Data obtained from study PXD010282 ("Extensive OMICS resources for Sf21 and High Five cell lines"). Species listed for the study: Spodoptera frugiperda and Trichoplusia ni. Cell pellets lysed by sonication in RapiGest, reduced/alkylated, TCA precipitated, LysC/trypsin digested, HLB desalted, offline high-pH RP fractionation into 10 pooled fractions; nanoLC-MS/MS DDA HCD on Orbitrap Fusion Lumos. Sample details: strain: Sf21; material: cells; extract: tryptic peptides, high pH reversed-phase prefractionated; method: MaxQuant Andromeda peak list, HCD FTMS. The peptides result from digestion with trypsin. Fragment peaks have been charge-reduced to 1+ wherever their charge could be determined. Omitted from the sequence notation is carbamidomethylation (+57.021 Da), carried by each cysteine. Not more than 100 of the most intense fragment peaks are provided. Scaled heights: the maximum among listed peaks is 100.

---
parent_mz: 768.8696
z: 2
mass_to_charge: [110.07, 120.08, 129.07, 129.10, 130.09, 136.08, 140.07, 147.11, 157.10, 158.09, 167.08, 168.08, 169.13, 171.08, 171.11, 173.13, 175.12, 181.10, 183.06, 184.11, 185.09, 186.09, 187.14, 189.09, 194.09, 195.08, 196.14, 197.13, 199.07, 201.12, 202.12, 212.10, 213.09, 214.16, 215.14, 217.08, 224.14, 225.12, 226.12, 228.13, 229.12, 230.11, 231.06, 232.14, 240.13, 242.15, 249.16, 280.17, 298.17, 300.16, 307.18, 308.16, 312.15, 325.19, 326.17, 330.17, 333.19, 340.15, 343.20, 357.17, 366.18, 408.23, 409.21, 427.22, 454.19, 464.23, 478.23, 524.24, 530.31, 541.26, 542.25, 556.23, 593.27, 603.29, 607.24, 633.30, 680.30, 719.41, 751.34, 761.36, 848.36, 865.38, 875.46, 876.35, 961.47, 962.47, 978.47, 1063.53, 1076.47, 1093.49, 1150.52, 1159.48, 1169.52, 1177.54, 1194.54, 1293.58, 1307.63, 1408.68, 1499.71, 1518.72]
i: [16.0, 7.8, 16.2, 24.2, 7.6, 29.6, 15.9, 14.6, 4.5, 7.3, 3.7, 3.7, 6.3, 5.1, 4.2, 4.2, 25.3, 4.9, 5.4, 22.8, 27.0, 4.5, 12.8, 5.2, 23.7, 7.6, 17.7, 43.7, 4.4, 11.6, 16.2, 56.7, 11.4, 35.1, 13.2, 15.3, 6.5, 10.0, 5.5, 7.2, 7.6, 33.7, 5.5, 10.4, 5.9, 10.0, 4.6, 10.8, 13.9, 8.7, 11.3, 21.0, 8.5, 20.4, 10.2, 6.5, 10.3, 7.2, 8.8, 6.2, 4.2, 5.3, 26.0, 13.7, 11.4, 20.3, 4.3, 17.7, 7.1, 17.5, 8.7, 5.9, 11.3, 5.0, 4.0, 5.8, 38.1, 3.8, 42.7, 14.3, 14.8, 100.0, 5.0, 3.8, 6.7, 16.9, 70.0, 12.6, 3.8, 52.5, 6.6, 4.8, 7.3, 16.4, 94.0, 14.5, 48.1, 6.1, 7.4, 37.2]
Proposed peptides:
1) QTITDINASEMTGR [0.99]
Elemental formula: C61H105N19O25S; Calculated mass: 1535.7250 Da; Precursor error: -0.2 ppm; Order not fixed by the main ion series: none
Assignments: y1-17 158.09 | y1 175.12 | internal-NA 186.09 | internal-TI-28 187.14 | internal-TD-28 189.09 | internal-TI-18 197.13 | internal-TD-18 199.07 | internal-DI-28 201.12 | a2 202.12 | b2-18 212.10 | b2-17 213.09 | internal-TI 215.14 | internal-TD 217.08 | internal-IN 228.13 | internal-DI 229.12 | b2 230.11 | y2 232.14 | internal-ITD-18 312.15 | b3-18 325.19 | b3-17 326.17 | internal-ITD 330.17 | y3 333.19 | b3 343.20 | b4-17 427.22 | y4 464.23 | b5-18 541.26 | y5 593.27 | y6 680.30 | y7 751.34 | y8-17 848.36 | y8 865.38 | y9 978.47 | y10-17 1076.47 | y10 1093.49 | y11 1194.54 | y12 1307.63 | y13 1408.68